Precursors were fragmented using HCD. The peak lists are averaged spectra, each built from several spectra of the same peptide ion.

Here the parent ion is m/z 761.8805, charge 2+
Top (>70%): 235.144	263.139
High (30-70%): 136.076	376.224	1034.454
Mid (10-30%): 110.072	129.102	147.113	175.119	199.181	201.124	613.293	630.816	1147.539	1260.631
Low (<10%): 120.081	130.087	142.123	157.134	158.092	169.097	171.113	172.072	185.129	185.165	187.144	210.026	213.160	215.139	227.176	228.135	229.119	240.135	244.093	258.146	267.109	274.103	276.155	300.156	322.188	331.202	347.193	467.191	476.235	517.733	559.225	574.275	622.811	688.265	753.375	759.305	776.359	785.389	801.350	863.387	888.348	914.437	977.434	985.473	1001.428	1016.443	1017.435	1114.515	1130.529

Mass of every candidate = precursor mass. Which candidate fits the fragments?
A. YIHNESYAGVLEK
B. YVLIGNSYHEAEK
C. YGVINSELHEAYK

The peptide is YVLIGNSYHEAEK (B).

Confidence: 0.99
Marked peaks: 110.07 [imm(H)], 129.10 [y1-H2O], 130.09 [y1-NH3], 136.08 [imm(Y)], 147.11 [y1], 171.11 [internal IG], 172.07 [internal GN], 185.17 [internal VL-CO], 199.18 [internal LI-CO], 213.16 [internal VL], 227.18 [internal LI], 235.14 [a2], 258.15 [y2-H2O], 263.14 [b2], 267.11 [internal HE], 276.16 [y2], 347.19 [y3], 376.22 [b3], 467.19 [internal HEAE], 476.24 [y4], 517.73 [y9²⁺], 574.28 [y10²⁺], 613.29 [y5], 630.82 [y11²⁺], 753.38 [precursor-NH3²⁺], 776.36 [y6], 863.39 [y7], 977.43 [y8], 1016.44 [y9-H2O], 1017.44 [y9-NH3], 1034.45 [y9], 1147.54 [y10], 1260.63 [y11]